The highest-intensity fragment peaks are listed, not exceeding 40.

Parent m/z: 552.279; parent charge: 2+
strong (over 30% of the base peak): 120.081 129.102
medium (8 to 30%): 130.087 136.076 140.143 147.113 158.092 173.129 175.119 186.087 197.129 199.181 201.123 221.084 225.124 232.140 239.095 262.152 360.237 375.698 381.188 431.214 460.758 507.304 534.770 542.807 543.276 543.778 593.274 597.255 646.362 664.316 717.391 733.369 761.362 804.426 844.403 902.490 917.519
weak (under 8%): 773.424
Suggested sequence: [Gln->pyro-Glu]-QLENEFKGR (very strong, 99%)
Modified residues: cyclisation to pyroglutamate on the N-terminus; Elemental formula: C48H74N14O16; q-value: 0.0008; Order not shown by the fragments: Q1-L2, N4-E5
Annotation:
m/z 120.08: immonium F
m/z 158.09: y(1)-17
m/z 175.12: y(1)
m/z 197.13: a(2)
m/z 225.12: b(2)
m/z 232.14: y(2)
m/z 360.24: y(3)
m/z 375.70: y(6)(2+)
m/z 431.21: y(7)-18(2+)
m/z 507.30: y(4)
m/z 543.28: prec-18(2+)
m/z 597.26: b(5)
m/z 733.37: y(6)-17

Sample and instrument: Digestion enzyme: trypsin. Spectra were recorded on LTQ Orbitrap Elite using HCD fragmentation.